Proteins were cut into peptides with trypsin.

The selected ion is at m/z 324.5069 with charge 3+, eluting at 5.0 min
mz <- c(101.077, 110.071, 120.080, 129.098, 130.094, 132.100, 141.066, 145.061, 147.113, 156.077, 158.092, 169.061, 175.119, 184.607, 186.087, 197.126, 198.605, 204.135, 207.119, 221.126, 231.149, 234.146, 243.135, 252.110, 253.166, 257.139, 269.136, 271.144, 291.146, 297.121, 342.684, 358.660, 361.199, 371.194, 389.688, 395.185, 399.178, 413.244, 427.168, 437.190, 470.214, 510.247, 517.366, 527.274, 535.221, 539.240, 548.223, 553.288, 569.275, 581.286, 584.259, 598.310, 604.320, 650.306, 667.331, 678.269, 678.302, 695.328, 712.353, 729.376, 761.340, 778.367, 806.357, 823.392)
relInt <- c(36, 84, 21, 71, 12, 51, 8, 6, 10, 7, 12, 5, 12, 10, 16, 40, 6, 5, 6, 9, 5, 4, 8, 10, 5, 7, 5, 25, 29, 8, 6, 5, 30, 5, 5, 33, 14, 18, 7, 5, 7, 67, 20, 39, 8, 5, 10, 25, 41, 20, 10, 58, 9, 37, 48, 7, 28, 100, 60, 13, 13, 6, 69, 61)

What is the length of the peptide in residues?
8 residues.

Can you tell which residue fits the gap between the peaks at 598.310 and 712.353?
A difference of 114.043 is observed; it matches asparagine (N), residue mass 114.043.

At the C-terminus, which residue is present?
Leucine or isoleucine, written L/I.

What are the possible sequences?
KFHNANQL [98%]

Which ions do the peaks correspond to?
110.071 = immonium H; 120.080 = immonium F; 132.100 = y(1); 158.092 = int. NA-CO; 186.087 = int. NA; 198.605 = b(3)-NH3++; 207.119 = b(3)++; 243.135 = y(2)-NH3; 252.110 = int. HN; 291.146 = b(5)-NH3++; 399.178 = int. FHN; 437.190 = int. HNAN; 470.214 = int. FHNA; 510.247 = b(4)-NH3; 527.274 = b(4); 581.286 = b(5)-NH3; 598.310 = b(5); 695.328 = b(6)-NH3; 712.353 = b(6); 823.392 = b(7)-NH3

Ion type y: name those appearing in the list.
y1.

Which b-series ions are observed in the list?
b3, b4, b5 and b6.

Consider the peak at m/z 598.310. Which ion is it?
You are looking at b(5) at m/z 598.310, which corresponds to the first 5 residues (KFHNA), charge 1+.